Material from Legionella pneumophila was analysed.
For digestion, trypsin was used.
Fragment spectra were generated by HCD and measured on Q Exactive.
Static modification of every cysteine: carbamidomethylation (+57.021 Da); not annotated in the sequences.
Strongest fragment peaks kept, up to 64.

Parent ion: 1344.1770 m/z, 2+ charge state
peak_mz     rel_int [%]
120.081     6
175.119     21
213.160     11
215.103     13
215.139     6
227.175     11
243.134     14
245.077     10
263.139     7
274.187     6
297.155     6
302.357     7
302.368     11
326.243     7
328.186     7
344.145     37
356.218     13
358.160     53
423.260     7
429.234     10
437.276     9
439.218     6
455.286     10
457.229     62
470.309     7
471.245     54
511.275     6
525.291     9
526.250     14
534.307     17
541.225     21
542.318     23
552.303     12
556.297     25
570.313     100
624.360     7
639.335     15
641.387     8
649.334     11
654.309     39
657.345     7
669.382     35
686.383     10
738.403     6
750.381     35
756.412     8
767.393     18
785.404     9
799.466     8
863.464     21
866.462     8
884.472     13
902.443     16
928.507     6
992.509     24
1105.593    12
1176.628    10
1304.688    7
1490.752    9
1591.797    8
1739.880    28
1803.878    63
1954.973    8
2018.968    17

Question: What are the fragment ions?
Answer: 175.119 [y1], 213.160 [int. LV], 215.103 [b2], 215.139 [int. IT], 227.175 [int. LL], 243.134 [int. EL], 245.077 [int. DE], 274.187 [y2], 326.243 [int. LLV], 344.145 [b3], 356.218 [int. ELL], 358.160 [int. DEL], 429.234 [a4], 439.218 [b4-H2O], 455.286 [int. ELLV], 457.229 [b4], 470.309 [y4-CH4SO], 471.245 [int. DELL], 534.307 [y4], 542.318 [a5], 552.303 [b5-H2O], 570.313 [b5], 641.387 [a6], 649.334 [y5], 669.382 [b6], 686.383 [y6-CH4SO], 738.403 [b7-H2O], 750.381 [y6], 756.412 [b7], 799.466 [y7-CH4SO], 863.464 [y7], 866.462 [b8-H2O], 884.472 [b8], 902.443 [y16++], 928.507 [y8-CH4SO], 992.509 [y8], 1105.593 [y9], 1176.628 [y10], 1304.688 [y11], 1490.752 [y13], 1591.797 [y14], 1739.880 [y16-CH4SO], 1803.878 [y16], 1954.973 [y18-CH4SO], 2018.968 [y18]

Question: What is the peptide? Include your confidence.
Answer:
1) VDELLVSQPDTGEQALEITDM(ox)LVR	confident